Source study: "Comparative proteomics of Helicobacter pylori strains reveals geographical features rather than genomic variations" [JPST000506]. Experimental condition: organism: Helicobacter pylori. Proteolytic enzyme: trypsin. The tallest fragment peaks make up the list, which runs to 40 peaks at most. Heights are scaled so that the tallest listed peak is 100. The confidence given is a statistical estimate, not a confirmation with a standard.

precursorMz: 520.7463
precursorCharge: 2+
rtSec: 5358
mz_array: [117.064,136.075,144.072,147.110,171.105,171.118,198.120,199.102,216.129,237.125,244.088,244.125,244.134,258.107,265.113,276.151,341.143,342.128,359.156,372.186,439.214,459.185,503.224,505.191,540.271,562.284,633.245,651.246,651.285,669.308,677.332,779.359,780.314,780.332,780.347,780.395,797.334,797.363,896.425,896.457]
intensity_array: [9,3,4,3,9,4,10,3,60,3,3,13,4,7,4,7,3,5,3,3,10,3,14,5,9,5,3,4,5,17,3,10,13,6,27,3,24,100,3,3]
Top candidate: [Carbamidomethyl]-SVQETYEK
How sure: likely, 70%
Other possibilities: nothing close
Precursor neutral mass: 1039.478 Da
Matched peaks:
y1: 147.110
y2: 276.151
y3: 439.214
y4: 540.271
y5: 669.308
y6: 797.363
y7: 896.425
b2: 244.125
b3: 372.186
y5-H2O: 651.285
y6-H2O: 779.359
y6-NH3: 780.347
a1: 117.064
a2: 216.129
internal-QE: 258.107
internal-TY: 265.113
immonium Y: 136.075